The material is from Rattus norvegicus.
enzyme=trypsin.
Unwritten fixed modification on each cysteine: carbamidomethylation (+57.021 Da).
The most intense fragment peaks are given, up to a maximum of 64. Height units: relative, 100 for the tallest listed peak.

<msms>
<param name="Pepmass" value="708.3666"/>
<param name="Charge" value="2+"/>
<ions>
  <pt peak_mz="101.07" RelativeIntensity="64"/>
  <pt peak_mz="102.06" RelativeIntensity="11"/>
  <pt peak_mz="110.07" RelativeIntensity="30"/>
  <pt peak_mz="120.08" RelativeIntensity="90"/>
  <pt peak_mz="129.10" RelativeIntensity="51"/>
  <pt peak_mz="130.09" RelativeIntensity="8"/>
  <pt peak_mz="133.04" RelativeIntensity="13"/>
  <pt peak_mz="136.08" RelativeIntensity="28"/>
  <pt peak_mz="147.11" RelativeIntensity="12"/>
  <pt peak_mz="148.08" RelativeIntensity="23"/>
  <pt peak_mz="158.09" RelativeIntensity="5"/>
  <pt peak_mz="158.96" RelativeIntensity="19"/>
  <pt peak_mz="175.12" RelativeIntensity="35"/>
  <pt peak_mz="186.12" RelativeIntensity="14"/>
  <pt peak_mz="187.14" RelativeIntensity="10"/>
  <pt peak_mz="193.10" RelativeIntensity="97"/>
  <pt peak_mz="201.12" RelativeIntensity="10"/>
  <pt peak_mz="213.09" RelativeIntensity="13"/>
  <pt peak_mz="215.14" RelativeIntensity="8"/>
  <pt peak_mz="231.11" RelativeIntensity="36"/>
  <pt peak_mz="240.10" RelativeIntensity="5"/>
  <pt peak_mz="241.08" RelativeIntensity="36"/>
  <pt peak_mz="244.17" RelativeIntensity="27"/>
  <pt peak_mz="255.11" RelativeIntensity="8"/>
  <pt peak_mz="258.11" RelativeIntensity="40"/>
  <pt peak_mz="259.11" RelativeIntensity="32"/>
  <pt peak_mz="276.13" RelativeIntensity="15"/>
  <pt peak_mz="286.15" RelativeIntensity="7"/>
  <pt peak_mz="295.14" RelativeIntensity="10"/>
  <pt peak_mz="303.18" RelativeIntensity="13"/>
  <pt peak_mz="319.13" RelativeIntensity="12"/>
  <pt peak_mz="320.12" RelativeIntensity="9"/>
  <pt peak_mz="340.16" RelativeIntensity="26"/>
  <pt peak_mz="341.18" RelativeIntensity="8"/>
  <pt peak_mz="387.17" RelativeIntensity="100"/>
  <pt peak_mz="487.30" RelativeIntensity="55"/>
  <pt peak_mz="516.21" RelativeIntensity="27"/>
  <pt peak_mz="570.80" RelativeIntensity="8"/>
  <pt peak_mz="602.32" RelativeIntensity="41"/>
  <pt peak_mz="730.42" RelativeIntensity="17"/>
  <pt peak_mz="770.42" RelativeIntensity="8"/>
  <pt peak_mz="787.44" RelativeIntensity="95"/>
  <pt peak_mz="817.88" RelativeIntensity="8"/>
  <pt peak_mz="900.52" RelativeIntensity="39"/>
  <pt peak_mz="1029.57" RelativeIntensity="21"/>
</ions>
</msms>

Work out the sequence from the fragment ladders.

The precursor's neutral mass is 1414.719 Da, given m/z 708.3666 and charge 2+.

We read the y series from the C-terminus, starting from water plus a proton (19.018):
y1 175.12: +156.10 = R
y2 303.18: +128.06 = Q
y4 487.30: +184.12 = tentatively A + L/I, order unknown
y5 602.32: +115.02 = D
y6 730.42: +128.10 = K
y7 787.44: +57.02 = G
y8 900.52: +113.08 = L/I
y9 1029.57: +129.05 = E
Between the last y ion and the whole peptide (MH+): 386.16 = a gap, left open

b series read N-terminus first; origin at a proton (1.007):
b2 259.11: +258.10 = a mass that would fit E + E
b3 387.17: +128.06 = Q
b4 516.21: +129.04 = E

Reading, N- to C-terminus: [258.10]QELGKD[184.12]QR (unresolved stretches are given as masses). Leu and Ile weigh the same, so both are written L.

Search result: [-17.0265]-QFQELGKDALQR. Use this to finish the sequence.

Gap 258.10 -> [-17.0265]-QF (258.100)
Gap 184.12 -> AL (184.121)
Whole peptide: calculated 1414.720 Da, measured 1414.719.

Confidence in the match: 99%
Peaks accounted for: imm. Q at 101.07 | imm. E at 102.06 | imm. F at 120.08 | y1-NH3 at 158.09 | y1 at 175.12 | int(GK) at 186.12 | a2 at 231.11 | int(QE-H2O) at 240.10 | int(QE) at 258.11 | b2 at 259.11 | int(FQ) at 276.13 | y2-NH3 at 286.15 | y2 at 303.18 | b3 at 387.17 | y4 at 487.30 | b4 at 516.21 | y10-NH3 2+ at 570.80 | y5 at 602.32 | y6 at 730.42 | y7-NH3 at 770.42 | y7 at 787.44 | y8 at 900.52 | y9 at 1029.57